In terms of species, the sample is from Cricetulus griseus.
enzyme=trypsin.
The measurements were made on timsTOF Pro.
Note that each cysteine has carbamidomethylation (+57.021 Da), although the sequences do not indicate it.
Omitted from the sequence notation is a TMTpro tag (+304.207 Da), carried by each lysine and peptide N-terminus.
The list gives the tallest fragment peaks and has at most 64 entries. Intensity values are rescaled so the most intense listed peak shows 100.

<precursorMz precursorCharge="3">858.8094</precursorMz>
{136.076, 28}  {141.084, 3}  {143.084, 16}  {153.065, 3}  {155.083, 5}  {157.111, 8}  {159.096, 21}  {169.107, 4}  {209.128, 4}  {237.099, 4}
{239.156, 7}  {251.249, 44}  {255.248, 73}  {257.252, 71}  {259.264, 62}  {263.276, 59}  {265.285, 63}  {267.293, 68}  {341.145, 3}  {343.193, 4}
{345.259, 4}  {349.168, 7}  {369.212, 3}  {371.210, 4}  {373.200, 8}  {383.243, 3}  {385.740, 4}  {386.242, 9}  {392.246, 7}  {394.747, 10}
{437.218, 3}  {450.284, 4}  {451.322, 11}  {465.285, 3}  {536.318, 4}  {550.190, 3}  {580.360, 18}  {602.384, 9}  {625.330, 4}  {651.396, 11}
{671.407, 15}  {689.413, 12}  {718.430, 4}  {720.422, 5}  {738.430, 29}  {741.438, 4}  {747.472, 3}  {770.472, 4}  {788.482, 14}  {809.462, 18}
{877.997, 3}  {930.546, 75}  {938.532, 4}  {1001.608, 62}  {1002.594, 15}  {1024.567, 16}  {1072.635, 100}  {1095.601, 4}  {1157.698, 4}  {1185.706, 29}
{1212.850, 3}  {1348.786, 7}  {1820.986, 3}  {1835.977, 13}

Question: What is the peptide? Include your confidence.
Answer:
#1 SPISVAAAAIYMASQASAEK	99%

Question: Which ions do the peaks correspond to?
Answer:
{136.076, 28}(Y immonium)  {141.084, 3}(none)  {143.084, 16}(none)  {153.065, 3}(none)  {155.083, 5}(none)  {157.111, 8}(none)  {159.096, 21}(none)  {169.107, 4}(none)  {209.128, 4}(none)  {237.099, 4}(none)
{239.156, 7}(none)  {251.249, 44}(none)  {255.248, 73}(none)  {257.252, 71}(none)  {259.264, 62}(none)  {263.276, 59}(none)  {265.285, 63}(none)  {267.293, 68}(none)  {341.145, 3}(none)  {343.193, 4}(none)
{345.259, 4}(none)  {349.168, 7}(none)  {369.212, 3}(none)  {371.210, 4}(none)  {373.200, 8}(none)  {383.243, 3}(none)  {385.740, 4}(none)  {386.242, 9}(none)  {392.246, 7}(b1)  {394.747, 10}(none)
{437.218, 3}(none)  {450.284, 4}(none)  {451.322, 11}(y1)  {465.285, 3}(none)  {536.318, 4}(none)  {550.190, 3}(none)  {580.360, 18}(y2)  {602.384, 9}(b3)  {625.330, 4}(none)  {651.396, 11}(y3)
{671.407, 15}(b4-18)  {689.413, 12}(b4)  {718.430, 4}(none)  {720.422, 5}(y4-18)  {738.430, 29}(y4)  {741.438, 4}(none)  {747.472, 3}(none)  {770.472, 4}(b5-18)  {788.482, 14}(b5)  {809.462, 18}(y5)
{877.997, 3}(none)  {930.546, 75}(b7)  {938.532, 4}(none)  {1001.608, 62}(b8)  {1002.594, 15}(none)  {1024.567, 16}(y7)  {1072.635, 100}(b9)  {1095.601, 4}(y8)  {1157.698, 4}(none)  {1185.706, 29}(b10)
{1212.850, 3}(none)  {1348.786, 7}(b11)  {1820.986, 3}(none)  {1835.977, 13}(none)

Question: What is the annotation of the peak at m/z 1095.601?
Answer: m/z 1095.601 is y8: the last 8 residues (ASQASAEK), charge 1+.